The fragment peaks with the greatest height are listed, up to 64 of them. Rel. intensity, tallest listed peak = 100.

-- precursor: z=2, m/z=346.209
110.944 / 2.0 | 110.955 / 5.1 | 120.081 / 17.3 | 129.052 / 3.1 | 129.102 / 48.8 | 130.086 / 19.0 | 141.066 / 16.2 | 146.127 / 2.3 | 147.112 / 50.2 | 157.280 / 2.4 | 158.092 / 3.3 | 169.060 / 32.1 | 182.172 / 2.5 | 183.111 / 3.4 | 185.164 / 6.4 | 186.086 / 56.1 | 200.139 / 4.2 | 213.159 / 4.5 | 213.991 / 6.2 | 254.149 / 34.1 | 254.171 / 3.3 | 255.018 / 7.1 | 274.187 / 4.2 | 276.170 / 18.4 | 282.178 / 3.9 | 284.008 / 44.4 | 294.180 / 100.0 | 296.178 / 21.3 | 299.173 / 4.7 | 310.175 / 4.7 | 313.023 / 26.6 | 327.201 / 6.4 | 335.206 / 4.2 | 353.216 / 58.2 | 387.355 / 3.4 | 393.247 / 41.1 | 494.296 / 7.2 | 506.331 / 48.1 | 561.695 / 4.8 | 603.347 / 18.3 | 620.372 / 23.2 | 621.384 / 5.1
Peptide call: ANLVFK - 99%
PTMs: none
Formula: C33H54N8O8
Monoisotopic mass: 690.4065 Da
Share of listed intensity explained: 64%
Backbone bonds with an ion: 5 of 5
Species: Homo sapiens
Residues whose order the peaks leave open: none
Ion assignments: 147.11 = y(1) +K; 294.18 = y(2) +F; 393.25 = y(3) +V; 506.33 = y(4) +L; 620.37 = y(5) +N; 186.09 = b(2) +AN; 299.17 = b(3) +L; 129.10 = y(1)-H2O; 130.09 = y(1)-NH3; 276.17 = y(2)-H2O; 603.35 = y(5)-NH3; 169.06 = b(2)-NH3; 158.09 = a(2); 185.16 = int(LV-CO); 213.16 = int(LV); 327.20 = int(NLV); 120.08 = immonium F

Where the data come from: This one is from Homo sapiens. The protease here was trypsin. The method of fragmentation was HCD.